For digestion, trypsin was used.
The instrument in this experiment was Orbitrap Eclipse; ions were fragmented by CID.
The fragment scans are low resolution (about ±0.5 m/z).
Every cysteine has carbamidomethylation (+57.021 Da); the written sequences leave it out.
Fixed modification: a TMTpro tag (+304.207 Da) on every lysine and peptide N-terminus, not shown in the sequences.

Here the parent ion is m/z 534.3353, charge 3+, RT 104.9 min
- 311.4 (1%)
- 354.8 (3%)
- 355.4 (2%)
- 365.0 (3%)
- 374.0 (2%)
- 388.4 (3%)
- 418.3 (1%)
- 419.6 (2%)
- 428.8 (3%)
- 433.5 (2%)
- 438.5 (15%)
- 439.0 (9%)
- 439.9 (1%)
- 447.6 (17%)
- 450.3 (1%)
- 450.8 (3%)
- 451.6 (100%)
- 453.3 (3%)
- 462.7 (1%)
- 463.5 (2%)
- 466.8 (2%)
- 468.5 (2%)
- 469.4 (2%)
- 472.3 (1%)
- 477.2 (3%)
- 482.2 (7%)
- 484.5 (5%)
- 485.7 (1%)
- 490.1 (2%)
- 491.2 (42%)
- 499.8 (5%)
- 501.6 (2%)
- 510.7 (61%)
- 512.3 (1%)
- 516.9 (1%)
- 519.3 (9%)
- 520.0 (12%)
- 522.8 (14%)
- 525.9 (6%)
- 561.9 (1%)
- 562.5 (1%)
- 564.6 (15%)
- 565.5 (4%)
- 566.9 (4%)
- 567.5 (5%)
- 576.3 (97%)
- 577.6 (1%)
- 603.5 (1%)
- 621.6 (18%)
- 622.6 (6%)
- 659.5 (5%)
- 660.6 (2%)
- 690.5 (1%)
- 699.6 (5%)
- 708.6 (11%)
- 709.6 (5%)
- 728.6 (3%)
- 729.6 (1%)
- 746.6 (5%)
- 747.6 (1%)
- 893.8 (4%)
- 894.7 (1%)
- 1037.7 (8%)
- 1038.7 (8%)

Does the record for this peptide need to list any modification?
No, there is none to report.

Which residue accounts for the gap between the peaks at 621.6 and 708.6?
The residue mass of serine (S) is 87.0, which matches the gap of 87.0.

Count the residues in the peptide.
9 residues.

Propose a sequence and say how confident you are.
LLQSFSGLK
Est. probability: 99%

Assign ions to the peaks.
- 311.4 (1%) [?]
- 354.8 (3%) [y4++]
- 355.4 (2%) [?]
- 365.0 (3%) [?]
- 374.0 (2%) [?]
- 388.4 (3%) [?]
- 418.3 (1%) [?]
- 419.6 (2%) [?]
- 428.8 (3%) [?]
- 433.5 (2%) [?]
- 438.5 (15%) [b5-H2O++]
- 439.0 (9%) [?]
- 439.9 (1%) [?]
- 447.6 (17%) [b5++]
- 450.3 (1%) [?]
- 450.8 (3%) [?]
- 451.6 (100%) [y1]
- 453.3 (3%) [?]
- 462.7 (1%) [?]
- 463.5 (2%) [?]
- 466.8 (2%) [?]
- 468.5 (2%) [?]
- 469.4 (2%) [?]
- 472.3 (1%) [?]
- 477.2 (3%) [?]
- 482.2 (7%) [?]
- 484.5 (5%) [?]
- 485.7 (1%) [?]
- 490.1 (2%) [?]
- 491.2 (42%) [b6++]
- 499.8 (5%) [?]
- 501.6 (2%) [?]
- 510.7 (61%) [b7-H2O++]
- 512.3 (1%) [?]
- 516.9 (1%) [?]
- 519.3 (9%) [b7++]
- 520.0 (12%) [?]
- 522.8 (14%) [?]
- 525.9 (6%) [?]
- 561.9 (1%) [?]
- 562.5 (1%) [?]
- 564.6 (15%) [y2]
- 565.5 (4%) [y2 isotope]
- 566.9 (4%) [?]
- 567.5 (5%) [?]
- 576.3 (97%) [b8++]
- 577.6 (1%) [?]
- 603.5 (1%) [?]
- 621.6 (18%) [y3]
- 622.6 (6%) [y3 isotope]
- 659.5 (5%) [b3]
- 660.6 (2%) [b3 isotope]
- 690.5 (1%) [?]
- 699.6 (5%) [?]
- 708.6 (11%) [y4]
- 709.6 (5%) [y4 isotope]
- 728.6 (3%) [b4-H2O]
- 729.6 (1%) [b4-H2O isotope]
- 746.6 (5%) [b4]
- 747.6 (1%) [b4 isotope]
- 893.8 (4%) [b5]
- 894.7 (1%) [b5 isotope]
- 1037.7 (8%) [b7]
- 1038.7 (8%) [?]

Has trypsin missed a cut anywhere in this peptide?
Count: 0.